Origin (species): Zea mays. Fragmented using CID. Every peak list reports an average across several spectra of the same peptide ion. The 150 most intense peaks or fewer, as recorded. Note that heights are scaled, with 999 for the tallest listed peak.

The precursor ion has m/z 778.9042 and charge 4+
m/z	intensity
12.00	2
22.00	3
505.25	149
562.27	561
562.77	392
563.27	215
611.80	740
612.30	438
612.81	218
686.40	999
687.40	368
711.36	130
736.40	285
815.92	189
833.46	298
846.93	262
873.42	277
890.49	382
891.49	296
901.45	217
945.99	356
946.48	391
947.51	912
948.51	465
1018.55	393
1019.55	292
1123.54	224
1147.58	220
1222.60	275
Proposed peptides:
* RHEITVTGDNVPTPITSFEAGGFPSEILK: fairly high
Modifications: none | Elemental formula: C139H218N36O45 | Calculated monoisotopic mass: 3111.5877 Da | Explained intensity: 96% | Bond coverage: 12 of 28
Marked peaks:
686.40: y6
833.46: y7
890.49: y8
947.51: y9
1018.55: y10
1147.58: y11
846.93: y16++
945.99: y18++
736.40: b6
505.25: b9++
1123.54: b10
562.27: b10++
1222.60: b11
611.80: b11++
815.92: b15++
901.45: b17-NH3++
562.77: b10++ M+1
563.27: b10++ M+2
612.30: b11++ M+1
612.81: b11++ M+2
687.40: y6 M+1
891.49: y8 M+1
946.48: y18++ M+1
948.51: y9 M+1
1019.55: y10 M+1